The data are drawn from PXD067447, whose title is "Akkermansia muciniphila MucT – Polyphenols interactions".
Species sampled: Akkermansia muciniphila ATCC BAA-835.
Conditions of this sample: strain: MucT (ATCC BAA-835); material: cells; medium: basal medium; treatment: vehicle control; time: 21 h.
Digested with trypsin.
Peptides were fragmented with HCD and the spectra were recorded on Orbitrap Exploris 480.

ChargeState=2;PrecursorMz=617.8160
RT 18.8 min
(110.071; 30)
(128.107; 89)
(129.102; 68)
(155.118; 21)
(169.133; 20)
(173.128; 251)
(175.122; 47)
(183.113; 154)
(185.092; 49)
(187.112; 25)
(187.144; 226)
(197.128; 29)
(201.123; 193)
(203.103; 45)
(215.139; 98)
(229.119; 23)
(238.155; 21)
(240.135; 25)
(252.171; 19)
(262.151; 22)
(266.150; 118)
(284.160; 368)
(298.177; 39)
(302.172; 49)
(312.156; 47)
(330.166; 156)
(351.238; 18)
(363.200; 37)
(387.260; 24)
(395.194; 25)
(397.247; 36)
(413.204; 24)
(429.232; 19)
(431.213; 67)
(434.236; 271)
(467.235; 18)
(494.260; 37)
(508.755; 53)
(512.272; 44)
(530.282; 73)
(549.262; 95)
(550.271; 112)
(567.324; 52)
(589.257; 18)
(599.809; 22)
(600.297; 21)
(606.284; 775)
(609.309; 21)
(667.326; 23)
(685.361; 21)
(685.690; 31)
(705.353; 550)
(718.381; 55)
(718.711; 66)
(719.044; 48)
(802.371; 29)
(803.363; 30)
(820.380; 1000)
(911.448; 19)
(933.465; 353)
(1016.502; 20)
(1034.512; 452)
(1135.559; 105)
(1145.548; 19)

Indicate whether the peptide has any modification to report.
No, none to report.

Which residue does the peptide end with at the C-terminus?
Arginine, symbol R.

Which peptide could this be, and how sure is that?
VTTLDVGDATSR 99%

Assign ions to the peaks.
y8	820.380
y6	606.284
y7	705.353
y10	1034.512
b3-18	284.160
y9	933.465
y4	434.236
a2	173.128
internal TL-28	187.144
b2	201.123
internal TLD	330.166
b2-18	183.113
y11	1135.559
internal TL	215.139
y5	549.262
b5	530.282
internal TTLD	431.213
y10-18^2+	508.755
b3	302.172
internal TT-18	185.092
internal TLD-18	312.156
internal TT	203.103
b5-18	512.272
y3	363.200
b4-18	397.247
internal TL-18	197.128
y8-18	802.371
internal LD	229.119
y2	262.151
precursor-17^2+	609.309
y10-18	1016.502
internal TLDV	429.232
y9^2+	467.235
y6-17	589.257